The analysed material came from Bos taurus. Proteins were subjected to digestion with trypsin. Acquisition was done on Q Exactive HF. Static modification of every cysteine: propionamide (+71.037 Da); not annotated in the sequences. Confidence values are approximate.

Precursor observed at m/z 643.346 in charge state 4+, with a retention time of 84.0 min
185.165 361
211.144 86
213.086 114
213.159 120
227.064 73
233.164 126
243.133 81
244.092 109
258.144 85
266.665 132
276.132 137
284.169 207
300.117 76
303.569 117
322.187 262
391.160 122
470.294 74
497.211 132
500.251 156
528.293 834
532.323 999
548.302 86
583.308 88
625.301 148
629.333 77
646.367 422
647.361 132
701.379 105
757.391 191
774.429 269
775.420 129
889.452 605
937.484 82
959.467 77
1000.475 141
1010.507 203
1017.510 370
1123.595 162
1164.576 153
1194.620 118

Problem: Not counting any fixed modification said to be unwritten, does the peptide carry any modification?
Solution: No, none to report.

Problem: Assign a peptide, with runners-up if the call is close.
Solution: LVKEPSPDSGLLGLFQDQNPLFR (0.99)

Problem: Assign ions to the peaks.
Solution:
mz,ion
185.165,a_2+
211.144,internal-PL
213.086,internal-PD
213.159,b_2+
244.092,internal-QD
258.144,internal-KE
266.665,y_4++
276.132,internal-FQ
300.117,internal-SPD
322.187,y_2+
391.160,internal-FQD
470.294,b_4+
500.251,y_8-H2O++
532.323,y_4+
583.308,internal-PDSGLL
646.367,y_5+
647.361,b_13++
757.391,y_6-NH3+
774.429,y_6+
889.452,y_7+
1000.475,y_8-NH3+
1010.507,b_10+
1017.510,y_8+
1123.595,b_11+
1164.576,y_9+

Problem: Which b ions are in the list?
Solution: b2, b4, b10, b11 and b13.

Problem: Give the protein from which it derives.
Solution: Isochorismatase domain-containing protein 2 (ISOC2, Q32KX0), residues 182 to 204.